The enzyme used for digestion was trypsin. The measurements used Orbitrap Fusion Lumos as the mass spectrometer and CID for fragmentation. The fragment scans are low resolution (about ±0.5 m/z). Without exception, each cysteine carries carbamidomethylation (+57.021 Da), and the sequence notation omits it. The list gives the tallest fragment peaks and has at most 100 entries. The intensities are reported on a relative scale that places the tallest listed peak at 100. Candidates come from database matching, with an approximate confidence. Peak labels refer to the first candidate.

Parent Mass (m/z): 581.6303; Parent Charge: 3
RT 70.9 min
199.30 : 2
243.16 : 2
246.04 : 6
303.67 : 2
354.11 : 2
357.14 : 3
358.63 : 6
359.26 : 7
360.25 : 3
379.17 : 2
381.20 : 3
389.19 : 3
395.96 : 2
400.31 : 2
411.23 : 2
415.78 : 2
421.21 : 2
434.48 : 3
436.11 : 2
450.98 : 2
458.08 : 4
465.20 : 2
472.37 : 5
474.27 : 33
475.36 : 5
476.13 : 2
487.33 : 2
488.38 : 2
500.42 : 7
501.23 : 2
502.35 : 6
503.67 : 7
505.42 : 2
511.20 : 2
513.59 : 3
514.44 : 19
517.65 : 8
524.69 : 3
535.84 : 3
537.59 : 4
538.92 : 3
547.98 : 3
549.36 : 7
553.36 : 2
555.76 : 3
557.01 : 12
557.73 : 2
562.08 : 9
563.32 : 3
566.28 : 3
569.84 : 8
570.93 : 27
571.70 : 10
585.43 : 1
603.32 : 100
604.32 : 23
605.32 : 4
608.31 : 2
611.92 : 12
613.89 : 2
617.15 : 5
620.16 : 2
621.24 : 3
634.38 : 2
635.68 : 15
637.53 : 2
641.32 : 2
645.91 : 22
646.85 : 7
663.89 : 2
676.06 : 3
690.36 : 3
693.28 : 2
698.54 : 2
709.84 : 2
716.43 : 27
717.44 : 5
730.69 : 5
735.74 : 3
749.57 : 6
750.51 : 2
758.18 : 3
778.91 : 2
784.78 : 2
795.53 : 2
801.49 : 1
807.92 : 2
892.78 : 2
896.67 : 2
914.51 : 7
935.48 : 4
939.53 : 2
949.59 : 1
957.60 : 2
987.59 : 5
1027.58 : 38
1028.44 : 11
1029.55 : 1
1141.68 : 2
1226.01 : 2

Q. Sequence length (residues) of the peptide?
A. The peptide has 16 residues.

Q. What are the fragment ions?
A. 359.26 (y3 +LAR), 474.27 (y4 +D), 603.32 (y5 +E), 716.43 (y6 +I), 914.51 (b9), 1027.58 (b10 +L), 514.44 (b10^2+), 570.93 (b11^2+ +I), 635.68 (b12^2+ +E), 749.57 (b14^2+ +DL), 562.08 (b11-H2O^2+), 475.36 (y4 iso1), 604.32 (y5 iso1), 717.44 (y6 iso1), 1028.44 (b10 iso1)

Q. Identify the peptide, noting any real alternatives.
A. AGGLHTFDDLIEDLAR
ID confidence: 99%